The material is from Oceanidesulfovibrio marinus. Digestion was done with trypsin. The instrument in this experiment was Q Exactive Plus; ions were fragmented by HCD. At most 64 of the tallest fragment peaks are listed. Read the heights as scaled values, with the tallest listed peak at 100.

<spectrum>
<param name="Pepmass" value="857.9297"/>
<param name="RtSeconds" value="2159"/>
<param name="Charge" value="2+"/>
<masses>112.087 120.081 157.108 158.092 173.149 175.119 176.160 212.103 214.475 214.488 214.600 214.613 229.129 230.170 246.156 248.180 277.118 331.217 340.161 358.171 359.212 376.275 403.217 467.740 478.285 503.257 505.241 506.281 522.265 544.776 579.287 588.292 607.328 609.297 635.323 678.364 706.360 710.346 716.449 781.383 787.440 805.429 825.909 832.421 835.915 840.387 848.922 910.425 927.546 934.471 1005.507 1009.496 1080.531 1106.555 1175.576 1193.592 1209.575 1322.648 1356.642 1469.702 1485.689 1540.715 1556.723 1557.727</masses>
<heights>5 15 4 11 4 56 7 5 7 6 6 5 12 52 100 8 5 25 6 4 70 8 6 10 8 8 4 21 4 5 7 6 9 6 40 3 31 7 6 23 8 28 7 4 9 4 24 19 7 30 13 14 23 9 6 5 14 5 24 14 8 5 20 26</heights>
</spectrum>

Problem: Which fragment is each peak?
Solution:
246.156 y2
359.212 b1
175.119 y1
230.170 tag ion
635.323 b3
706.360 b4
934.471 b6
805.429 b5
331.217 a1
848.922 precursor-H2O^2
1356.642 y12
781.383 y7
1080.531 y10
506.281 b2
910.425 y8
120.081 imm. F
1469.702 b11
1209.575 y11
1009.496 y9
1005.507 b7
229.129 y2-NH3
158.092 y1-NH3
607.328 a3
1106.555 b8
478.285 a2
710.346 y6
1175.576 b9-H2O
609.297 y5
1322.648 b10-H2O
277.118 int FE
1193.592 b9
112.087 imm. R-NH3
522.265 y4
157.108 y1-H2O
505.241 y4-NH3
358.171 y3-NH3
678.364 a4

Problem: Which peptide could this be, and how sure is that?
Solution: (tmt)-EFEAVEATSFEAR
Conf.: 99%

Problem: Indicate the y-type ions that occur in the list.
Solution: y1, y2, y4, y5, y6, y7, y8, y9, y10, y11 and y12.

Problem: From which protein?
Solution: RNA polymerase factor sigma-54 (rpoN, A0A6P1ZBH7), residues 101 to 113.